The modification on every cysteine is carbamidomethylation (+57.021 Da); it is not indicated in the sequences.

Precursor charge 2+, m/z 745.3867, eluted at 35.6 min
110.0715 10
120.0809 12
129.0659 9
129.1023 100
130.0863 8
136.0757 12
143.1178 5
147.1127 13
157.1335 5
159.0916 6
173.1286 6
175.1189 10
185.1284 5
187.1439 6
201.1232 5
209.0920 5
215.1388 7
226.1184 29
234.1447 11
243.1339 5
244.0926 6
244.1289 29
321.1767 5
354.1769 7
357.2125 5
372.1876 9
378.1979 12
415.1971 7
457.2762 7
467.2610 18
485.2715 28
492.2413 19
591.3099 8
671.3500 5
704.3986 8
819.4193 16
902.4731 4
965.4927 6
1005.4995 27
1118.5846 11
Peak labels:
  147.1127 y1
  234.1447 y2
  321.1767 y3
  378.1979 y4
  492.2413 y5
  591.3099 y6
  704.3986 y7
  819.4193 y8
  1005.4995 y9
  1118.5846 y10
  129.0659 b2
  244.0926 b3
  372.1876 b4
  485.2715 b5
  671.3500 b6
  129.1023 y1-H2O
  130.0863 y1-NH3
  354.1769 b4-H2O
  467.2610 b5-H2O
  457.2762 a5
  244.1289 int DK
  357.2125 int DKL
  415.1971 int LWD
  159.0916 Imm-W
Peptide: GADKLWDLVNGSSK, very strong
Elemental formula: C65H104N18O22 | Intensity explained: 74% | Protein: Isocitrate lyase (aceA, B6EK68) | Residues the ladder does not order: G1-A2

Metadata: This one is from Aliivibrio salmonicida LFI1238. Recorded for this sample: strain: LFI1238; medium: minimal medium with 1% beta-chitin as sole carbon source; time: mid-exponential phase. Proteolytic enzyme: trypsin. The mass spectrometer used was Q Exactive, with HCD as the fragmentation method.